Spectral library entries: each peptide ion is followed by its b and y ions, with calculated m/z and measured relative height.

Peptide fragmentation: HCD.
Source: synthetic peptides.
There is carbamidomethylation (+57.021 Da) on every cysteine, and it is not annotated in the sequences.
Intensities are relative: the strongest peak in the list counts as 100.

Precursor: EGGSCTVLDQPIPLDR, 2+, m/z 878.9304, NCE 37
175.119[51%] y1+
187.071[3%] b2+
244.093[6%] b3+
290.146[6%] y2+
331.125[5%] b4+
403.230[3%] y3+
500.283[100%] y4+
613.367[6%] y5+
710.420[57%] y6+
838.478[45%] y7+
953.505[35%] y8+
1066.589[48%] y9+
1165.658[20%] y10+
1266.705[16%] y11+
1426.736[5%] y12+

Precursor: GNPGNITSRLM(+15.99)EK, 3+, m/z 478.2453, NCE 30
147.113[9%] y1+
172.072[25%] b2+
212.099[1%] y3++
269.124[15%] b3+
276.155[1%] y2+
390.208[2%] y6++
440.731[12%] y7++
497.273[8%] y8++
536.275[1%] y4+
554.295[19%] y9++
582.806[49%] y10++
631.332[100%] y11++
779.408[5%] y6+
880.456[16%] y7+
993.540[2%] y8+
1164.604[2%] y10+

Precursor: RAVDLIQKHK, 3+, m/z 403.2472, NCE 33
147.113[4%] y1+
221.624[1%] b4++
228.146[3%] b2+
270.666[1%] y4++
284.172[21%] y2+
327.208[8%] y5++
327.214[8%] b3+
383.750[1%] y6++
412.267[4%] y3+
442.241[100%] b4+
540.325[11%] y4+
555.325[44%] b5+
653.409[6%] y5+
668.409[5%] b6+
796.468[3%] b7+
924.562[4%] b8+

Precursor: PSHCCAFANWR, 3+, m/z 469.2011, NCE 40
175.119[91%] y1+
185.092[6%] b2+
241.594[12%] b4++
321.610[28%] b5++
322.151[15%] b3+
357.128[8%] b6++
361.198[20%] y2+
475.241[41%] y3+
482.182[9%] b4+
546.278[100%] y4+
642.212[9%] b5+
693.347[57%] y5+
713.249[13%] b6+
764.384[14%] y6+
1084.445[5%] y8+

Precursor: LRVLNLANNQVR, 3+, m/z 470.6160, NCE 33
175.119[14%] y1+
241.676[1%] b4++
258.648[1%] y4++
270.192[4%] b2+
274.187[8%] y2+
298.698[8%] b5++
315.670[1%] y5++
355.240[3%] b6++
369.261[4%] b3+
390.758[1%] b7++
402.246[8%] y3+
482.345[11%] b4+
504.801[1%] b9++
516.289[22%] y4+
568.830[1%] b10++
596.388[94%] b5+
630.332[100%] y5+
701.369[26%] y6+
709.472[45%] b6+
780.509[9%] b7+
814.453[2%] y7+
894.552[2%] b8+
928.496[1%] y8+
1008.595[1%] b9+

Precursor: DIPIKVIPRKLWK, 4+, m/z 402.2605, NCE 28
147.113[9%] y1+
229.118[10%] b2+
333.192[1%] y2+
389.929[1%] y9+++
414.266[6%] y6++
427.624[2%] y10+++
459.975[100%] y11+++
470.808[3%] y7++
520.342[8%] y8++
584.390[29%] y9++
640.932[10%] y10++
827.525[2%] y6+
940.609[1%] y7+
1039.677[1%] y8+

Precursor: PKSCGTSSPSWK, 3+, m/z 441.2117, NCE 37
147.113[36%] y1+
157.097[14%] b3++
226.155[26%] b2+
259.142[42%] y4++
302.658[3%] y5++
313.187[9%] b3+
333.192[69%] y2+
420.224[57%] y3+
473.218[3%] b4+
517.277[100%] y4+
530.239[5%] b5+
604.309[27%] y5+
612.788[2%] y11++
631.287[6%] b6+
691.341[29%] y6+
718.319[4%] b7+
792.389[3%] y7+
805.351[2%] b8+
849.410[3%] y8+

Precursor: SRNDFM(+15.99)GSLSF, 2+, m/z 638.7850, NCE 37
166.086[100%] y1+
244.140[6%] b2+
253.118[74%] y2+
310.643[3%] b5++
358.183[3%] b3+
366.202[1%] y3+
384.161[10%] b6++
412.671[2%] b7++
456.187[11%] b8++
473.210[66%] b4+
620.279[57%] b5+
767.314[21%] b6+
824.336[18%] b7+
911.368[43%] b8+
1024.452[10%] b9+
1111.484[3%] b10+

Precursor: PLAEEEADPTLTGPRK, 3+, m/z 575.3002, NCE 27
147.113[1%] y1+
211.144[36%] b2+
229.148[1%] y4++
279.672[6%] y5++
282.181[14%] b3+
336.214[7%] y6++
386.737[2%] y7++
400.267[6%] y3+
411.224[12%] b4+
435.264[100%] y8++
457.288[26%] y4+
492.777[6%] y9++
528.296[7%] y10++
540.266[9%] b5+
558.336[52%] y5+
592.817[9%] y11++
657.338[17%] y12++
669.309[12%] b6+
671.420[21%] y6+
721.860[20%] y13++
740.346[9%] b7+
757.378[88%] y14++
772.468[10%] y7+
789.394[1%] b15++
813.920[22%] y15++
855.373[50%] b8+
869.520[35%] y8+
984.547[6%] y9+
1053.474[7%] b10+
1055.584[4%] y10+
1166.558[1%] b11+
1184.627[1%] y11+
1313.670[1%] y12+

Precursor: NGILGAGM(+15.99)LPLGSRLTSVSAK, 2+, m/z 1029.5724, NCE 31
147.113[19%] y1+
172.072[32%] b2+
218.150[9%] y2+
285.156[89%] b3+
305.182[43%] y3+
398.240[12%] b4+
404.250[13%] y4+
455.261[10%] b5+
491.282[13%] y5+
592.330[11%] y6+
730.355[10%] b8+
766.927[15%] y15++
802.445[13%] y16++
830.956[23%] y17++
843.439[11%] b9+
887.498[32%] y18++
1005.569[18%] y10+
1215.706[100%] y12+
1328.790[18%] y13+
1532.846[9%] y15+
1660.905[29%] y17+

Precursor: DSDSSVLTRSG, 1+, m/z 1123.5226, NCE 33
318.093[4%] b3+
319.172[4%] y3+
405.125[4%] b4+
420.220[4%] y4+
492.157[6%] b5+
533.304[4%] y5+
591.226[7%] b6+
632.373[2%] y6+
704.310[4%] b7+
719.405[5%] y7+
805.357[1%] b8+
806.437[100%] y8+
921.464[4%] y9+
961.458[10%] b9+
1008.496[56%] y10+
1048.491[3%] b10+

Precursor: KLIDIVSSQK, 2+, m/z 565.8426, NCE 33
147.113[13%] y1+
242.186[16%] b2+
275.171[7%] y2+
355.270[13%] b3+
362.203[15%] y3+
449.235[40%] y4+
470.297[11%] b4+
548.304[29%] y5+
583.381[12%] b5+
661.388[26%] y6+
682.450[9%] b6+
769.482[5%] b7+
776.415[57%] y7+
856.514[5%] b8+
889.499[100%] y8+
984.572[6%] b9+
1002.583[50%] y9+

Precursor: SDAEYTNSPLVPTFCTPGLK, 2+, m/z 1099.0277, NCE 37
147.113[6%] y1+
203.066[21%] b2+
260.197[7%] y2+
274.103[30%] b3+
317.218[7%] y3+
403.146[23%] b4+
414.271[100%] y4+
515.319[21%] y5+
566.209[5%] b5+
667.257[4%] b6+
675.349[16%] y6+
822.418[11%] y7+
868.332[6%] b8+
923.466[5%] y8+
1020.518[86%] y9+
1119.587[5%] y10+
1329.724[15%] y12+
1416.755[3%] y13+

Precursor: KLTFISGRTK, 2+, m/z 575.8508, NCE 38
147.113[38%] y1+
242.186[13%] b2+
461.283[8%] y4+
548.315[40%] y5+
661.399[37%] y6+
808.468[54%] y7+
909.515[100%] y8+
1022.599[35%] y9+